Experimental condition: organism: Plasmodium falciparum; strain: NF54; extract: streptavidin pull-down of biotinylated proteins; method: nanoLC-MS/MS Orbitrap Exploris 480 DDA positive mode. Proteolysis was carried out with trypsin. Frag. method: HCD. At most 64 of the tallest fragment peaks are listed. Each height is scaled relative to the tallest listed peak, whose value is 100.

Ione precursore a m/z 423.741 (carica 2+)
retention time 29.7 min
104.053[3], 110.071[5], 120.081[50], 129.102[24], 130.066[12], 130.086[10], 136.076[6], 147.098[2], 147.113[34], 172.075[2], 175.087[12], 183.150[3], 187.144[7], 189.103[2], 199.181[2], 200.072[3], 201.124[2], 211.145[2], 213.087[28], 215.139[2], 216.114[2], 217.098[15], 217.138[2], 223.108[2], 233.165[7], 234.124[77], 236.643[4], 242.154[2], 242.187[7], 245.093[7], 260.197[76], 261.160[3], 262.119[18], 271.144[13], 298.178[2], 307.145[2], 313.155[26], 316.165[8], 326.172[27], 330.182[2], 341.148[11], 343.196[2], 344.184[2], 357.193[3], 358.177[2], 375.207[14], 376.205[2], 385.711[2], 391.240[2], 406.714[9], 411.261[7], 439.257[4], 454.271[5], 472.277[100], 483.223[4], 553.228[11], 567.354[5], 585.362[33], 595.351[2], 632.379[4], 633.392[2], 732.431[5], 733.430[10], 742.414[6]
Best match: NFLPDIK, 0.99
PTMs: none; Theoretical neutral mass: 845.4647 Da
Peak assignments: y4 = 472.277; a2 = 234.124; y2 = 260.197; F immonium = 120.081; y1 = 147.113; y5 = 585.362; int(PD) = 213.087; int(LPD) = 326.172; y1-H2O = 129.102; b2 = 262.119; b3 = 375.207; y1-NH3 = 130.086; b2-NH3 = 245.093; int(FL-CO) = 233.165; y2-H2O = 242.187; y6 = 732.431; y4-H2O = 454.271; y5-H2O = 567.354; int(LPDI) = 439.257; y4++ = 236.643; int(LP-CO) = 183.150; int(FL) = 261.160; b3-H2O = 357.193; int(LP) = 211.145; b3-NH3 = 358.177